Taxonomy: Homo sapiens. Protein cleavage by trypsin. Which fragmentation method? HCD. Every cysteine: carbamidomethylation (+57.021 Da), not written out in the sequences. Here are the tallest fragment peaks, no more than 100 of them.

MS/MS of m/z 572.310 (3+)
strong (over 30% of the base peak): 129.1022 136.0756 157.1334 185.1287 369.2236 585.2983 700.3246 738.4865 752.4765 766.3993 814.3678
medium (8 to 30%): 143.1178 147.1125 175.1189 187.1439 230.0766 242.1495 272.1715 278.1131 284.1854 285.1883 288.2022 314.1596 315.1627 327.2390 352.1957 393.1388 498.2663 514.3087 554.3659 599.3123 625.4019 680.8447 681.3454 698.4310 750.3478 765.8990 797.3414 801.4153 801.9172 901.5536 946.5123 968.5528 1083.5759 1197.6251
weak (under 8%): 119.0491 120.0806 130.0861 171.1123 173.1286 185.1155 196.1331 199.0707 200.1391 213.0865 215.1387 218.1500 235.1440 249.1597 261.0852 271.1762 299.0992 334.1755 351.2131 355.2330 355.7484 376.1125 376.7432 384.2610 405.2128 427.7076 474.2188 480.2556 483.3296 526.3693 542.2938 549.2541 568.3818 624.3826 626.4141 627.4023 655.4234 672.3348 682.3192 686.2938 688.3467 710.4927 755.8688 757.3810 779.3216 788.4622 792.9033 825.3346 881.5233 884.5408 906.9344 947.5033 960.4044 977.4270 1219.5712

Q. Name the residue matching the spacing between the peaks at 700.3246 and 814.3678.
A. The gap equals 114.0432 and corresponds to asparagine (N), which has a residue mass of 114.0429.

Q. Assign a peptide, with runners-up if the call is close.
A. IAAKIAGLYNDSEPPR [99%]

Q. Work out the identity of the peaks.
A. 136.0756 [Y immonium], 143.1178 [int(GL-CO)], 157.1334 [a2], 171.1123 [int(GL)], 175.1189 [y1], 185.1155 [y3²⁺], 185.1287 [b2], 200.1391 [int(AK)], 230.0766 [int(ND)], 242.1495 [int(IAG)], 271.1762 [int(AAK)], 272.1715 [y2], 278.1131 [int(YN)], 334.1755 [int(GLY)], 351.2131 [y3-H2O], 352.1957 [y3-NH3], 355.2330 [int(IAGL)], 369.2236 [y3], 384.2610 [b4], 393.1388 [int(YND)], 405.2128 [int(AGLY)], 480.2556 [y4-H2O], 498.2663 [y4], 568.3818 [b6], 585.2983 [y5], 625.4019 [b7], 682.3192 [y6-H2O], 700.3246 [y6], 710.4927 [a8], 738.4865 [b8], 757.3810 [y14-NH3²⁺], 765.8990 [y14²⁺], 766.3993 [y14²⁺ iso1], 792.9033 [y15-NH3²⁺], 797.3414 [y7-NH3], 801.4153 [y15²⁺], 801.9172 [y15²⁺ iso1], 814.3678 [y7], 901.5536 [b9], 960.4044 [y8-NH3], 977.4270 [y8]

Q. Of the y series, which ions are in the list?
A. y1, y2, y3, y4, y5, y6, y7, y8, y14 and y15.

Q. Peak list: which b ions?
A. b2, b4, b6, b7, b8 and b9.